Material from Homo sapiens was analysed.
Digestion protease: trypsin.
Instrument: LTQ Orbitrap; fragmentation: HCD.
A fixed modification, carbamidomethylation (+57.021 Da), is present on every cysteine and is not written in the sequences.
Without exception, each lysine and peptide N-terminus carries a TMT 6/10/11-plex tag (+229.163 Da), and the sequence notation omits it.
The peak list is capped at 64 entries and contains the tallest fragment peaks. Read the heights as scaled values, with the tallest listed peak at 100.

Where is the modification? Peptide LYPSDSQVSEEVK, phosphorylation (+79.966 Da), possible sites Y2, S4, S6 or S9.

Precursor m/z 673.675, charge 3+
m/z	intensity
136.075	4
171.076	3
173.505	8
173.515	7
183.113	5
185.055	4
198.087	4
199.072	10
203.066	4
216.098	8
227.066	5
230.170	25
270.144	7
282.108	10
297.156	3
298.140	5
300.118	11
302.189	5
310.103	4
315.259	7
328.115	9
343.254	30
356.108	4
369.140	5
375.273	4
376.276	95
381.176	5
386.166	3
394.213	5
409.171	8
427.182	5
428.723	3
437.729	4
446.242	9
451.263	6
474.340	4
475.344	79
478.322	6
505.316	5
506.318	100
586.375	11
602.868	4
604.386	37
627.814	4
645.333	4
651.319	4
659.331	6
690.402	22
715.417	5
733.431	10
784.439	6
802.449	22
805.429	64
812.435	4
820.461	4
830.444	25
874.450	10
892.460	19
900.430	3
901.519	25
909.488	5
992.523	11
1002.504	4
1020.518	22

Evidence: b6 at 892.460, y5 at 900.430 and b7 at 1020.518. Fits S9. Does not fit S6. b4 at 690.402, b5 at 805.429 and b7 at 1020.518 can be matched with the modification on S9, but not with it on S4. Fits S9, not Y2: b2 at 506.318, b5 at 805.429 and b7 at 1020.518. The site is S9: LYPSDSQVS(ph)EEVK.

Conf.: near certain
Assignments: y1 376.276, y2 475.344, y3 604.386, y4 733.431, y5 900.430, b1 343.254, b2 506.318, b4 690.402, b5 805.429, b6 892.460, b7 1020.518, y3-H2O 586.375, y4-H2O 715.417, y5-H3PO4 802.449, y6-H3PO4 901.519, y6-H3PO4++ 451.263, b6-H2O 874.450, b7-H2O 1002.504, a1 315.259, a2 478.322, a7 992.523, int. SD-H2O 185.055, int. SQ-H2O 198.087, int. SD 203.066, int. SQ 216.098, int. PSD-H2O 282.108, int. PSD 300.118, imm. Y 136.075, whole tag 230.170